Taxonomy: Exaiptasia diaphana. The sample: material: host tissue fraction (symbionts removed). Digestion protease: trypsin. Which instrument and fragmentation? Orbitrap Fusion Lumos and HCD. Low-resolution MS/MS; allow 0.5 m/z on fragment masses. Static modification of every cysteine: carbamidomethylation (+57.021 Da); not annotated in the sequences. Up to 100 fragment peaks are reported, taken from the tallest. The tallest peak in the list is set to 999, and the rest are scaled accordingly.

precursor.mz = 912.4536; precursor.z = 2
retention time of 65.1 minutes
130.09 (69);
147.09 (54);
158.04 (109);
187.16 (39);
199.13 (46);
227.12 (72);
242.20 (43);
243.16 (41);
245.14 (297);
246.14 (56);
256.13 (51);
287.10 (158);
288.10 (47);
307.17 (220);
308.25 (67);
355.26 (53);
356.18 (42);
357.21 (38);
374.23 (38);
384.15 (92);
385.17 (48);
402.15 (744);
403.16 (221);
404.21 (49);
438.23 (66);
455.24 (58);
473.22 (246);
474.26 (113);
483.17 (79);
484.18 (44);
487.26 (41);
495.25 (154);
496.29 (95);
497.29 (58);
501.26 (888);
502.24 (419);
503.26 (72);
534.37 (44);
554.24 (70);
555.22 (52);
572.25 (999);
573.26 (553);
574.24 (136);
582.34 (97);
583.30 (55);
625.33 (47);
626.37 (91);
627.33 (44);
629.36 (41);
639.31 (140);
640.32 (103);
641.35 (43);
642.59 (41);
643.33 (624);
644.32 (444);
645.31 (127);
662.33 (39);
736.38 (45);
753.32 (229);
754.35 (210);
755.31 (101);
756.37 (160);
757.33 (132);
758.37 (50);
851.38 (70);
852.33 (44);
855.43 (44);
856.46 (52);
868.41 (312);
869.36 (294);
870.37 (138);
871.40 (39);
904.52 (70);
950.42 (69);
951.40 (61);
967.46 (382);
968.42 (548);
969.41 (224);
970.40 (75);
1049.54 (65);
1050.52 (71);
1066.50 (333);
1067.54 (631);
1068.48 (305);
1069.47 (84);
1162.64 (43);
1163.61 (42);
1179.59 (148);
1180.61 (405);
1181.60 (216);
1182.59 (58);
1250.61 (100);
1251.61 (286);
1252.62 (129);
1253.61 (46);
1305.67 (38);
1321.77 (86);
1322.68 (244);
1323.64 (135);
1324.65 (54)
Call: ESLENALYELQQTASK [0.99]
Elemental formula: C78H126N20O30; Precursor error: -1.2 ppm; Share of listed intensity explained: 16%; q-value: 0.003; Organism: Exaiptasia diaphana
Peak identities: 147.09 y1, 662.33 y6, 904.52 y8, 1067.54 y9, 1180.61 y10, 1251.61 y11, 757.33 b7, 130.09 y1-NH3, 1050.52 y9-NH3, 199.13 b2-H2O, 626.37 b6-H2O or y11++, 1068.48 y9 13C, 1181.60 y10 13C, 1252.62 y11 13C